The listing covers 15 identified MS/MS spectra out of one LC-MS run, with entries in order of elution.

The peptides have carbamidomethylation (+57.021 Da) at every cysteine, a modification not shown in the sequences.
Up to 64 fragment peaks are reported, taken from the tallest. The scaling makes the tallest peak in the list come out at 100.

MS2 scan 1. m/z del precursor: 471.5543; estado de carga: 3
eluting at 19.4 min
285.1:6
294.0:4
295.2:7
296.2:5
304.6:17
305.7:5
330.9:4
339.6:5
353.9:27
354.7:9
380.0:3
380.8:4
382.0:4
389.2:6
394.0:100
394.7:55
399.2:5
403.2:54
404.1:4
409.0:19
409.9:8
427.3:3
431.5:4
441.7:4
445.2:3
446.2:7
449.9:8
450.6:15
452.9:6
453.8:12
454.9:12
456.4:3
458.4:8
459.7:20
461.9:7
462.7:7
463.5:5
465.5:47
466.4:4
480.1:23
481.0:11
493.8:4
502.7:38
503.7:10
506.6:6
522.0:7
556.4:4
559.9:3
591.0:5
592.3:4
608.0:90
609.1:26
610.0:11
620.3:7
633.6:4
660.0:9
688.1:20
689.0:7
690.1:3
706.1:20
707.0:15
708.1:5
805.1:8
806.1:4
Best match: RYSDPSVQADM[+15.9949]K [99%]
Formula: C58H93N17O22S; Explained intensity: 56%; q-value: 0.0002; Order not shown by the fragments: R1-D4, P5-S6
Fragment matches:
294.0  y2 +M[+15.9949]K
409.0  y3 +D
480.1  y4 +A
608.0  y5 +Q
304.6  y5²⁺
522.0  b4
706.1  b6 +PS
805.1  b7 +V
403.2  b7²⁺
502.7  b9²⁺ +QA
633.6  b11²⁺ +DM[+15.9949]
394.0  b7-H2O²⁺
353.9  y6²⁺ or b6²⁺
465.5  p-H2O³⁺
609.1  y5+i
806.1  b7+i

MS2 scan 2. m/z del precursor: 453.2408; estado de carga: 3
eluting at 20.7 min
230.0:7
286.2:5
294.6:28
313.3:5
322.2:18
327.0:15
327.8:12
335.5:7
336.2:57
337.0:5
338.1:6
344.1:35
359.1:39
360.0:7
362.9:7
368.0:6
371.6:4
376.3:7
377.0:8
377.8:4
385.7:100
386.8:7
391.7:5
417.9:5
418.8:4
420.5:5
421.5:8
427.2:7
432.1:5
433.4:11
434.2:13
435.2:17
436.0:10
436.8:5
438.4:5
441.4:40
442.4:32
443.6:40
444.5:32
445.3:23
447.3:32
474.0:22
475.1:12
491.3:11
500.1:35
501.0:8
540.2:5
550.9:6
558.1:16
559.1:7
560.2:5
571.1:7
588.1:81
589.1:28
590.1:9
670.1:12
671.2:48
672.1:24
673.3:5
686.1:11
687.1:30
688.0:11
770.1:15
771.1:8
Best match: KAEQTLVNDPSR [90%]
Formula: C56H96N18O21; Explained intensity: 59%; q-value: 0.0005; Order not shown by the fragments: K1-T5, P10-R12
Fragment matches:
359.1  y3 +PSR
474.0  y4 +D
588.1  y5 +N
294.6  y5²⁺
687.1  y6 +V
344.1  y6²⁺
558.1  b5
671.2  b6 +L
336.2  b6²⁺
385.7  b7²⁺ +V
500.1  b9²⁺ +ND
670.1  y6-NH3
327.0  b6-H2O²⁺
491.3  b9-H2O²⁺
377.0  b7-NH3²⁺ or b7-H2O²⁺
447.3  p-H2O³⁺
360.0  y3+i
559.1  b5+i
589.1  y5+i
672.1  b6+i
688.0  y6+i

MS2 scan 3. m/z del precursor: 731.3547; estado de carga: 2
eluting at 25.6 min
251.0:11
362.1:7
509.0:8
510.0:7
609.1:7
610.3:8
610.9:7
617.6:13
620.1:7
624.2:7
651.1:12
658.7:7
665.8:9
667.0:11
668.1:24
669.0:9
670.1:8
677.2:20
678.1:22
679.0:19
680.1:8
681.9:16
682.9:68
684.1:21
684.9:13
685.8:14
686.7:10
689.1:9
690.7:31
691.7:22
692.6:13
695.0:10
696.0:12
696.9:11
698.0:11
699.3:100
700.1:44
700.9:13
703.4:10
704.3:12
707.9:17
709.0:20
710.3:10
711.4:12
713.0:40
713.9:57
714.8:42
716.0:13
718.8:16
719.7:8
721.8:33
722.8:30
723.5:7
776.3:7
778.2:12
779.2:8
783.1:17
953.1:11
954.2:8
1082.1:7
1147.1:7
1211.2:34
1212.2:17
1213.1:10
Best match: HIEEGIVSSSTM[+15.9949]R [90%]
Formula: C59H100N18O23S; Explained intensity: 14%; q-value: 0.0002; Order not shown by the fragments: H1-I2, G5-I6, S8-R13
Fragment matches:
783.1  y7
953.1  y9 +GI
1082.1  y10 +E
1211.2  y11 +E
251.0  b2 +HI
509.0  b4 +EE
778.2  b7 +GIV
667.0  y6-NH3
362.1  b3-H2O
779.2  b7+i
954.2  y9+i
1212.2  y11+i

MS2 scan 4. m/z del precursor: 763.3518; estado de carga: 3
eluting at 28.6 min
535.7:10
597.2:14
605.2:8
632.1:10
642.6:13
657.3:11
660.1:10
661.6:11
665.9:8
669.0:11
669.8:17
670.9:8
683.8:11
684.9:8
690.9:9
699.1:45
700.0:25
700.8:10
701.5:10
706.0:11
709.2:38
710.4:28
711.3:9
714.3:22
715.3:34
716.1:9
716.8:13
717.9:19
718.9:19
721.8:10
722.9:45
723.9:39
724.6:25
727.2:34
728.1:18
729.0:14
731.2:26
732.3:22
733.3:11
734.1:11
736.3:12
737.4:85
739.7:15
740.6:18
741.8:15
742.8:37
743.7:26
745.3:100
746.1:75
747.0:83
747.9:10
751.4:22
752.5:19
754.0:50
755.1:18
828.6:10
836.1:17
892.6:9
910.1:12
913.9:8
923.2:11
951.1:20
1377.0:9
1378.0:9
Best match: AEDQPKPETVNQDGFQDNGAK [90%]
Formula: C95H146N28O38; Explained intensity: 5%; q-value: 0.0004; Order not shown by the fragments: A1-Q4, P5-V10, Q12-D13, G14-K21
Fragment matches:
597.2  y11²⁺
923.2  y17²⁺
605.2  b11²⁺
727.2  b13²⁺ +QD

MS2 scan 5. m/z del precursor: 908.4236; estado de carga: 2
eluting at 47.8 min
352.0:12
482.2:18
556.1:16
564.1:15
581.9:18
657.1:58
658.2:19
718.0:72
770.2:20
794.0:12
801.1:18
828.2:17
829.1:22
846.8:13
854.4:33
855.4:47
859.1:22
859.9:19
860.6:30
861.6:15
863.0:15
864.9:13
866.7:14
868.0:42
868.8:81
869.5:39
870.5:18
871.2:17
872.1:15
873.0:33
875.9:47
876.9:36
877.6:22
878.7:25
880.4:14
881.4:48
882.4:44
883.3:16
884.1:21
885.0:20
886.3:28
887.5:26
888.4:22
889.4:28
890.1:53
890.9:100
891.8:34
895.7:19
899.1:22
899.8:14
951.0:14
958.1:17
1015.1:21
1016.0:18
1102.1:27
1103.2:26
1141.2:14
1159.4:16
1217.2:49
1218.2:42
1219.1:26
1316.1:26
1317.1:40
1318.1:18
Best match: GNGGTIVDSGSTLTFM[+15.9949]DK [99%]
Formula: C75H122N20O30S; Explained intensity: 22%; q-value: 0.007; Order not shown by the fragments: G1-G3, G4-I6, S11-T12, F15-K18
Fragment matches:
556.1  y4
657.1  y5 +T
770.2  y6 +L
958.1  y8 +ST
1015.1  y9 +G
1102.1  y10 +S
1217.2  y11 +D
1316.1  y12 +V
794.0  y15²⁺ +GTI
801.1  b9
1159.4  b13
581.9  b7-NH3
1141.2  b13-H2O
899.1  p-H2O²⁺
658.2  y5+i
1218.2  y11+i

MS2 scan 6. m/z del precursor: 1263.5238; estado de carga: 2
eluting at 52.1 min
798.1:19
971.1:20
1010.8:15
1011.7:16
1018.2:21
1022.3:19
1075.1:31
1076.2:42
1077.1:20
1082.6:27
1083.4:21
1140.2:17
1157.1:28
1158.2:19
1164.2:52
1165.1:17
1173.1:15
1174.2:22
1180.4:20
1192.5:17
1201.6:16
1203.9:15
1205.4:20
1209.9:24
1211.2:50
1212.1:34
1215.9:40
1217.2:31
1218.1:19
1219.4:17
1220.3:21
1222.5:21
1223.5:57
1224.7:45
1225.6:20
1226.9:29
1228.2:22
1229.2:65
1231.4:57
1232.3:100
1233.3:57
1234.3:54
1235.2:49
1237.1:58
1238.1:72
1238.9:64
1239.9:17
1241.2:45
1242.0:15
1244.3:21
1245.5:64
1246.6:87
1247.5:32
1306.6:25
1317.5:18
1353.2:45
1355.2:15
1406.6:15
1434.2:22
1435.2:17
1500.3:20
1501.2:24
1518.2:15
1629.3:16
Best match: AGAYGGGYGGSEFGGYGGYGAM[+15.9949]GGAYR [90%]
Formula: C111H148N30O37S; Explained intensity: 15%; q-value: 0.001; Order not shown by the fragments: A1-A3, Y4-F13, G18-Y19, G20-R27
Fragment matches:
798.1  y8
1018.2  y10 +GY
1075.1  y11 +G
1238.1  y12 +Y
1164.2  y24²⁺
1174.2  b13
1231.4  b14 +G
1220.3  y12-H2O

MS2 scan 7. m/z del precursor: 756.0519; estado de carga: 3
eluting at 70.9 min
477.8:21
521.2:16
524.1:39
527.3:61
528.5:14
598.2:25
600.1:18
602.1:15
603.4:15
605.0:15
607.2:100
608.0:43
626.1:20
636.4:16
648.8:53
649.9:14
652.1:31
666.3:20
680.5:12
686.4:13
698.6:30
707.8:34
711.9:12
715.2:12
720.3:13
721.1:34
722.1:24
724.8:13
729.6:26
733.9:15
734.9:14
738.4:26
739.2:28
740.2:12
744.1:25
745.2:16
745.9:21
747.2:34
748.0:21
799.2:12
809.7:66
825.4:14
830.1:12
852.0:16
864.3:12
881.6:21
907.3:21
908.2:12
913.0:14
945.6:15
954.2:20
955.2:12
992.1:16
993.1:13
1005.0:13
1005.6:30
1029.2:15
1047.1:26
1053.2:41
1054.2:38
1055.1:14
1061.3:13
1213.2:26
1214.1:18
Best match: KGPAPFNLEVPTYSFLEDNK [99%]
Formula: C105H156N24O32; Explained intensity: 28%; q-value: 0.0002; Order not shown by the fragments: K1-L8, P11-T12, S14-E17, D18-K20
Fragment matches:
852.0  y7
1213.2  y10 +PTY
607.2  y10²⁺
721.1  y12²⁺ +EV
954.2  b9
1053.2  b10 +V
527.3  b10²⁺
626.1  b12²⁺ +PT
707.8  b13²⁺ +Y
945.6  b17²⁺
598.2  b6 or y10-H2O²⁺
955.2  b9+i
1214.1  y10+i

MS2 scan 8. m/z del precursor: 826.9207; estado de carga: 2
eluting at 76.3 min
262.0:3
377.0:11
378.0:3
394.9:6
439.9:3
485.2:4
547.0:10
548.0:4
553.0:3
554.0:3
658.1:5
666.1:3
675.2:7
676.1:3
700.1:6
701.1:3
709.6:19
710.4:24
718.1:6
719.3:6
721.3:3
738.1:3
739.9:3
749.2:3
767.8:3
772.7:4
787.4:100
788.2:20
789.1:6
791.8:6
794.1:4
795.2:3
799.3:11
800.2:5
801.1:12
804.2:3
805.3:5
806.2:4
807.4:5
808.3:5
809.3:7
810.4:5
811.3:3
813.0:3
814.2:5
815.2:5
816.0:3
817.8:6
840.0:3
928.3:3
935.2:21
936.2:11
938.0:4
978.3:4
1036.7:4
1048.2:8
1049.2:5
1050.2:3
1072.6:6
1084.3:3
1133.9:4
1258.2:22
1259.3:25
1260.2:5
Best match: FTCPVILFQGLDDK [90%]
Formula: C76H117N17O22S; Explained intensity: 29%; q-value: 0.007; Order not shown by the fragments: F1-V5, L7-F8, G10-L11, D13-K14
Fragment matches:
262.0  y2 +DK
377.0  y3 +D
547.0  y5 +GL
675.2  y6 +Q
935.2  y8 +LF
1048.2  y9 +I
718.1  b6
978.3  b8 +LF
658.1  y6-NH3
804.2  y7-H2O
700.1  b6-H2O
1259.3  b11-NH3
817.8  p-H2O²⁺
378.0  y3+i
548.0  y5+i
676.1  y6+i
701.1  b6-H2O+i
936.2  y8+i
1049.2  y9+i
1260.2  b11-NH3+i

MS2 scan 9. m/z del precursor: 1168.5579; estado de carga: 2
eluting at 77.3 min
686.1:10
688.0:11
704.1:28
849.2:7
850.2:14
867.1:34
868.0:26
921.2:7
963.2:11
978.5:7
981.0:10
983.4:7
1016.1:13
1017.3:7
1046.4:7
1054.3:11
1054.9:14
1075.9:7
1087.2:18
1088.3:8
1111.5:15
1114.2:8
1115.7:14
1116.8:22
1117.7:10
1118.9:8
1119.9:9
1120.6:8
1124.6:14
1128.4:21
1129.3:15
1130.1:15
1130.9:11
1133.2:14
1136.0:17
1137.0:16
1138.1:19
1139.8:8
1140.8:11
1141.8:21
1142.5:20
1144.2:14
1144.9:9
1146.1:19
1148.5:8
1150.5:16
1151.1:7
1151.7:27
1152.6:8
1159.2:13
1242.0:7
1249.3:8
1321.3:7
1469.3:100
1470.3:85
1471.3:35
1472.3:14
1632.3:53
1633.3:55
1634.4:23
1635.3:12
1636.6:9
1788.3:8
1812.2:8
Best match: DIFGDGVYPDVAATNLYYGGTK [90%]
Formula: C107H154N24O35; Explained intensity: 32%; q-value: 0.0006; Order not shown by the fragments: D1-I2, G4-V7, P9-A12, T14-L16, Y17-K22
Fragment matches:
688.0  y6
1016.1  y9 +TNL
1087.2  y10 +A
1469.3  y14
981.0  y19²⁺
1054.3  y20²⁺ +F
704.1  b7
867.1  b8 +Y
1249.3  b12
686.1  b7-H2O
849.2  b8-H2O
1159.2  p-H2O²⁺
1088.3  y10+i
1470.3  y14+i

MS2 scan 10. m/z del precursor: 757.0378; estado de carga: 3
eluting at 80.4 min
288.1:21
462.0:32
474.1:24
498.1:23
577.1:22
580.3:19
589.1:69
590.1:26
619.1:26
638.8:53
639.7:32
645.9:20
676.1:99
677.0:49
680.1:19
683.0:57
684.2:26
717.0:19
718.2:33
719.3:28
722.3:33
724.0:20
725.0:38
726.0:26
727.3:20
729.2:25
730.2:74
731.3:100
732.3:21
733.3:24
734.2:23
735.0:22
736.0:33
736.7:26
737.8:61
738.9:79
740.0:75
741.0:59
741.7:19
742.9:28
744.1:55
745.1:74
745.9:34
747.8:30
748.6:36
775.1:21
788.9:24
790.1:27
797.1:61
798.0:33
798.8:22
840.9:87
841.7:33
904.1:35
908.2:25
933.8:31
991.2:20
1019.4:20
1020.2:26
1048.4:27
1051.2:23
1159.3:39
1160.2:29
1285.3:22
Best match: LVGASFFDADLTGADLSDADLR [90%]
Formula: C99H153N25O36; Explained intensity: 33%; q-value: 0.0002; Order not shown by the fragments: L1-F7, D10-T12, G13-A14, D15-L16
Fragment matches:
288.1  y2 +LR
474.1  y4 +AD
589.1  y5 +D
676.1  y6 +S
904.1  y8 +DL
717.0  y14²⁺
722.3  b7
908.2  b9 +DA
619.1  b12²⁺ +DLT
683.0  b14²⁺ +GA
797.1  b16²⁺ +DL
840.9  b17²⁺ +S
933.8  b19²⁺ +DA
1048.4  b21²⁺ +DL
638.8  b13-H2O²⁺
991.2  b20²⁺ or y19-H2O²⁺
590.1  y5+i
677.0  y6+i

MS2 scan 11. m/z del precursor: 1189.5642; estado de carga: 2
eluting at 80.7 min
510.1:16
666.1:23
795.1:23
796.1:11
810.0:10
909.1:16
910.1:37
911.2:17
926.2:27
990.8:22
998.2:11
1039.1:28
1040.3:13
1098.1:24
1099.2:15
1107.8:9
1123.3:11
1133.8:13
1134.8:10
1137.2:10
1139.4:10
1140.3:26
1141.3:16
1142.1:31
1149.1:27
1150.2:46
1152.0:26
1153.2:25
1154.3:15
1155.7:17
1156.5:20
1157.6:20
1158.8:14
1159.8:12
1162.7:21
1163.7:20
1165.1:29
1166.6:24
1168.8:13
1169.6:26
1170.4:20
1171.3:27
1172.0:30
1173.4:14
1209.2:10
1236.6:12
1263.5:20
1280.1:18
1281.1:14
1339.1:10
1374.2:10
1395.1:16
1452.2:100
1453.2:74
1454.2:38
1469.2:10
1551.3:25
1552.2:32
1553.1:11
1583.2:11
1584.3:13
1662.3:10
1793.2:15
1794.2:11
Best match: LGIDWNQVGDQLEDEGVESFK [99%]
Formula: C104H156N26O38; Explained intensity: 37%; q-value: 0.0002; Order not shown by the fragments: L1-Q7, G9-D10, Q11-L12, G16-V17, E18-K21
Fragment matches:
510.1  y4
666.1  y6 +GV
795.1  y7 +E
910.1  y8 +D
1039.1  y9 +E
1280.1  y11 +QL
1452.2  y13 +GD
1551.3  y14 +V
926.2  b8
1098.1  b10 +GD
810.0  b7-NH3
909.1  b8-NH3
796.1  y7+i
911.2  y8+i
1040.3  y9+i
1099.2  b10+i
1281.1  y11+i
1453.2  y13+i

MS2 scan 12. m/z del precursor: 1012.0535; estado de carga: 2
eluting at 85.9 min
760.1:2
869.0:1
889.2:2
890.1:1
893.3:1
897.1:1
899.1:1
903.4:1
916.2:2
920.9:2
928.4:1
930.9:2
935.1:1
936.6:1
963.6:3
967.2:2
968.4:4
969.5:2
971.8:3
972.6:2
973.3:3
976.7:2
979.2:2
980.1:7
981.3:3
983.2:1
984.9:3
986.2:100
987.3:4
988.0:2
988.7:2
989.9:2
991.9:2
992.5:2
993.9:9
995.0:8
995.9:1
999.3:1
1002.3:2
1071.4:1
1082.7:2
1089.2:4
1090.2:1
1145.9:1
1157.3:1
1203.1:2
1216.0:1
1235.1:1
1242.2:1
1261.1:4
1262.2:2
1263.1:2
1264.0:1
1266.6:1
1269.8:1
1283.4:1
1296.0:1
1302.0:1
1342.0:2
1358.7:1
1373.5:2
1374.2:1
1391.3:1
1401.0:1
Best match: LTQTYLTLSLEDIANTVK [90%]
Formula: C90H151N21O31; Explained intensity: 4%; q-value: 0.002; Order not shown by the fragments: L1-L8, S9-L10, E11-K18
Fragment matches:
889.2  y8
1089.2  y10 +SL
890.1  y8+i
1090.2  y10+i

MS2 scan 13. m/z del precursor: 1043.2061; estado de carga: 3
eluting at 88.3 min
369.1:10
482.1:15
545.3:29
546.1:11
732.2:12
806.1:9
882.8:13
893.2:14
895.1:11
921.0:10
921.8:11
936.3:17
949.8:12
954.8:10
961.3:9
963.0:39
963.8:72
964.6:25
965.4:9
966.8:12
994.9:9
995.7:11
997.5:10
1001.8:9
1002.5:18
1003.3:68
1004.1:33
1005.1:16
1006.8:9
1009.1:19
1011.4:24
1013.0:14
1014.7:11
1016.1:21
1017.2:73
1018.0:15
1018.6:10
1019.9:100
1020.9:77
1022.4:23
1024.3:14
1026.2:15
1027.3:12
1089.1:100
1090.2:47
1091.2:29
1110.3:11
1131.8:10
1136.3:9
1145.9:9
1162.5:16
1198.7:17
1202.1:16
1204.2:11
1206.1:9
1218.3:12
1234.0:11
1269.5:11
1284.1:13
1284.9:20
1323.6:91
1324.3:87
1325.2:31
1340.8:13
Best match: [-17.0265]-QSAVIPLLDLAQQQHGGWLPVSAM[+15.9949]NEVAR [90%]
Formula: C138H219N39O42S; Explained intensity: 23%; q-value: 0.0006; Order not shown by the fragments: Q1-V4, P6-L8, D9-W18, P20-V21, S22-R29
Fragment matches:
893.2  y8
545.3  y10²⁺ +PV
1162.5  y21²⁺
1323.6  y24²⁺ +PLL
369.1  b4
482.1  b5 +I
963.8  b18²⁺
1019.9  b19²⁺ +L

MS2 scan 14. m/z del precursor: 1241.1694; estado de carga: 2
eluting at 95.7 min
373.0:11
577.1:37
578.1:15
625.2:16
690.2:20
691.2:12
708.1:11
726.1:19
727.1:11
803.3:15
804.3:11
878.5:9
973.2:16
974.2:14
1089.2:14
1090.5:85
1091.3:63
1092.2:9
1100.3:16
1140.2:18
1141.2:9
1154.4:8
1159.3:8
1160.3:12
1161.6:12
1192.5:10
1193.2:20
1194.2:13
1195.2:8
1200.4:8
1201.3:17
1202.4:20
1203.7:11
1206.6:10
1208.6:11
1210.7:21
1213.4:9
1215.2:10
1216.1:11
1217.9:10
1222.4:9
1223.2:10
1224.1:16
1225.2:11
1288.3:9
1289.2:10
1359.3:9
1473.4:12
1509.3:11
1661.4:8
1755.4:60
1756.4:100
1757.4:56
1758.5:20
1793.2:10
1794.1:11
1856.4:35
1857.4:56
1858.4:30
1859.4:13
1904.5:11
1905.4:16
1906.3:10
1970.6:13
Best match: SDVPIITPGELAEADGLLLGFPTR [99%]
Formula: C112H181N27O36; Explained intensity: 27%; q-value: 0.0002; Order not shown by the fragments: S1-D2, P4-I6, P8-L11, A14-D15, G16-L17, G20-F21, P22-R24
Fragment matches:
373.0  y3 +PTR
577.1  y5 +GF
690.2  y6 +L
803.3  y7 +L
973.2  y9 +GL
1159.3  y11 +AD
1288.3  y12 +E
1359.3  y13 +A
878.5  y17²⁺
1090.5  y21²⁺
1140.2  y22²⁺ +V
625.2  b6
726.1  b7 +T
708.1  b7-H2O
578.1  y5+i
691.2  y6+i
727.1  b7+i

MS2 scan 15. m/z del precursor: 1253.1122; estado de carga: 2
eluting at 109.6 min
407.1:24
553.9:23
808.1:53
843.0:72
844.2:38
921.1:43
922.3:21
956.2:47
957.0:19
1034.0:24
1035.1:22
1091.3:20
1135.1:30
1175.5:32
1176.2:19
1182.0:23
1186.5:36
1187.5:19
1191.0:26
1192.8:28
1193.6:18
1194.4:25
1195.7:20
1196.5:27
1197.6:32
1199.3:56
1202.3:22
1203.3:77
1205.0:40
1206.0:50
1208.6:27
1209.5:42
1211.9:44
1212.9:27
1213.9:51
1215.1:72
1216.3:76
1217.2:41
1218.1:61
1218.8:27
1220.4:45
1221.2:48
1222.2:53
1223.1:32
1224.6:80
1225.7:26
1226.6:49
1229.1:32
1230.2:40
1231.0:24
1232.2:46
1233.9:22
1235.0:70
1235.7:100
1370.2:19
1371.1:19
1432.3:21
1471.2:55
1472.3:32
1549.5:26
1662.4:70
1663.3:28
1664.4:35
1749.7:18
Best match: [+42.0106]-M[+15.9949]LVYQDLLTGDELLSDSFPYK [95%]
Formula: C114H173N23O38S; Explained intensity: 25%; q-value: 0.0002; Order not shown by the fragments: M1-D6, G10-L13, D16-S17, P19-K21
Fragment matches:
407.1  y3 +PYK
553.9  y4 +F
843.0  y7 +SDS
956.2  y8 +L
1370.2  y12
1471.2  y13 +T
808.1  b6
921.1  b7 +L
1549.5  b13
1662.4  b14 +L
1749.7  b15 +S
844.2  y7+i
922.3  b7+i
957.0  y8+i
1371.1  y12+i
1472.3  y13+i
1663.3  b14+i

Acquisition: Digested with trypsin. Which fragmentation method? CID. Low-resolution MS/MS; allow 0.5 m/z on fragment masses.